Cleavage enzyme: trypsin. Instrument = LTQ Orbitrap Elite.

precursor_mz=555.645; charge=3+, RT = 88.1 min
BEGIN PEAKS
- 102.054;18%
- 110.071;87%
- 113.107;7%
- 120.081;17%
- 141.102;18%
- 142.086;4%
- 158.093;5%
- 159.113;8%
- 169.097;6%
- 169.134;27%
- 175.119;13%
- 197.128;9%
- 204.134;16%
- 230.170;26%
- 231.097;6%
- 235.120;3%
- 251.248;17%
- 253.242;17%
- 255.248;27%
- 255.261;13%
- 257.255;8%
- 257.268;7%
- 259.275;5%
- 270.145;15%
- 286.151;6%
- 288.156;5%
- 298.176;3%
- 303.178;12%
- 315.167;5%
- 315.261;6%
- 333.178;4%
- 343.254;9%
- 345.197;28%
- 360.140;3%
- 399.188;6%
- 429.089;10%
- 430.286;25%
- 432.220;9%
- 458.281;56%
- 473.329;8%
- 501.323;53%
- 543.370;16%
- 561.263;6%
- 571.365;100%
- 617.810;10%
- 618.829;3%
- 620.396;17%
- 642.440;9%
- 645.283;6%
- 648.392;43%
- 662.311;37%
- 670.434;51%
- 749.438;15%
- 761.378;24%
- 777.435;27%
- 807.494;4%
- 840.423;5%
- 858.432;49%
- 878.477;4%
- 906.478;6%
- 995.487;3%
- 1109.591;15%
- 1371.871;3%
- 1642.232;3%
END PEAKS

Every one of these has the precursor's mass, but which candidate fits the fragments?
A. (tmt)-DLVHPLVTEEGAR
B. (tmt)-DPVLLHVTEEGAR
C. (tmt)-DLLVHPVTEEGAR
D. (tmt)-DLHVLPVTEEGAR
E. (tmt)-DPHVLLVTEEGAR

(C)
Matching the b and y ions to the spectrum gives 8 for A, 7 for B, 13 for C, 11 for D and 7 for E.

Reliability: 0.99
Peak identities: {"y1": 175.119, "y3": 303.178, "y4": 432.220, "y5": 561.263, "y6": 662.311, "y7": 761.378, "y8": 858.432, "y9": 995.487, "b1": 345.197, "b2": 458.281, "b3": 571.365, "b4": 670.434, "b5": 807.494, "y1-17": 158.093, "y3-17": 286.151, "y6-17": 645.283, "y8-18": 840.423, "a2": 430.286, "a3": 543.370, "a4": 642.440, "internal PV-28": 169.134, "internal PV": 197.128, "internal TE": 231.097, "internal HP": 235.120, "internal PVT": 298.176, "internal TEE": 360.140, "imm E": 102.054, "imm H": 110.071, "tag ion": 230.170}